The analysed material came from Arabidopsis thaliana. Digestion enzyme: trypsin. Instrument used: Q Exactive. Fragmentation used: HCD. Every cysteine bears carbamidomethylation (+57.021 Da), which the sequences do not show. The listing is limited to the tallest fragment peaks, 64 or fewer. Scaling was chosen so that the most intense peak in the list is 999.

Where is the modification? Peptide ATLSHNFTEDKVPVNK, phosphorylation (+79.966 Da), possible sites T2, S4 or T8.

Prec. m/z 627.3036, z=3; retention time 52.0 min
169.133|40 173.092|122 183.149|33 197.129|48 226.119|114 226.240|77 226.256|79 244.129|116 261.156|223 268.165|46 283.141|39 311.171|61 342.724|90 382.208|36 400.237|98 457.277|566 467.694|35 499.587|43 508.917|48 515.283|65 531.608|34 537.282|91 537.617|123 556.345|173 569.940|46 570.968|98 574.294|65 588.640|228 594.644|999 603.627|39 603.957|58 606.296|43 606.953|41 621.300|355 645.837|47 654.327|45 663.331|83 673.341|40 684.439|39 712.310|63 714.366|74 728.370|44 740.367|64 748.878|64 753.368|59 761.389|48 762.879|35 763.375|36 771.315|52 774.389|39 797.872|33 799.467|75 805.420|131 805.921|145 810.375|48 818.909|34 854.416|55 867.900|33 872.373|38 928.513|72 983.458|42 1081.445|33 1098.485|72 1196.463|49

It sits on S4: ATLS(ph)HNFTEDKVPVNK. Evidence: b2 at 173.092 and y13++ at 797.872. Fits S4. Does not fit T2. y9++ at 515.283, y11++ at 645.837 and y12++ at 714.366: consistent with S4, not with T8.

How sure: 0.99
Peak identities:
VP-CO internal	169.133
b2	173.092
VP internal	197.129
y2-NH3	244.129
y2	261.156
b3-H2O	268.165
PVN internal	311.171
y6++	342.724
y7++	400.237
y4	457.277
b8-H2O++	467.694
y9++	515.283
y5	556.345
y14+++	569.940
prec-H3PO4+++	594.644
y15+++	603.627
y15+++ isotope	603.957
b6-H3PO4	606.296
prec-H2O+++	621.300
y11++	645.837
b12-H3PO4++	663.331
y6	684.439
b12++	712.310
y12++	714.366
y13-H3PO4++	748.878
b7-H3PO4	753.368
b14-H3PO4++	761.389
y13++	797.872
y7	799.467
y14-H3PO4++	805.420
y14-H3PO4++ isotope	805.921
b14++	810.375
y14++	854.416
y8	928.513
b9-H3PO4	983.458
b9	1081.445
b10-H3PO4	1098.485
b10	1196.463